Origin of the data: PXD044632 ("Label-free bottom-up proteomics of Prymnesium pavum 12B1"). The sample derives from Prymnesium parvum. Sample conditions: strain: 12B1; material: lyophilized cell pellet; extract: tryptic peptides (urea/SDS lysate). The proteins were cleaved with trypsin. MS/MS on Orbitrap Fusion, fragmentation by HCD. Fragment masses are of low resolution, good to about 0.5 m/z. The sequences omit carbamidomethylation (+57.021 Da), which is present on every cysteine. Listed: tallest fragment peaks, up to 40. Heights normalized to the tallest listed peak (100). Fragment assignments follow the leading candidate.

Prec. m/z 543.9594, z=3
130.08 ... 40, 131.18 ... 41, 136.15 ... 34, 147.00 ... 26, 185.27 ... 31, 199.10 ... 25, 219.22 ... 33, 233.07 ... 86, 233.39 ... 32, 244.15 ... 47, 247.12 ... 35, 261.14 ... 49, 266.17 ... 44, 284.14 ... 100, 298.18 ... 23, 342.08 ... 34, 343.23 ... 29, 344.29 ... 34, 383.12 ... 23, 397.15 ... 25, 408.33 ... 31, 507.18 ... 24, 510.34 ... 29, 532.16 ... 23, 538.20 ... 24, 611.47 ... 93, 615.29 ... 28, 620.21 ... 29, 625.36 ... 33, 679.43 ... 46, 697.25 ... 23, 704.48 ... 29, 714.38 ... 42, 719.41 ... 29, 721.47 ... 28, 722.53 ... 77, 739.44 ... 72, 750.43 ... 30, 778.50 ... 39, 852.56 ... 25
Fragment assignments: y1 (147.00), y2 (284.14), y3 (397.15), y5 (611.47), y6 (739.44), y7 (852.56), b2 (261.14), b3 (408.33), b4 (507.18), b6 (679.43), b7 (778.50), y2-H2O (266.17), y6-H2O (721.47), a2 (233.07), y4 or b9^2+ (510.34), precursor-H2O^3+ (538.20)
Proposed peptide: M[+15.9949]LM[+15.9949]VGDVLQTIIHK 0.99
Modifications: oxidation on M1 and oxidation on M3; Chemical formula: C71H124N18O21S2; Monoisotopic mass: 1628.8630 Da; Explained intensity: 48%; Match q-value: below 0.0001; Protein's organism: Prymnesium parvum; Measured neutral mass: 1628.856 Da; Order taken from the database: M1-L2, G5-D6, T10-I11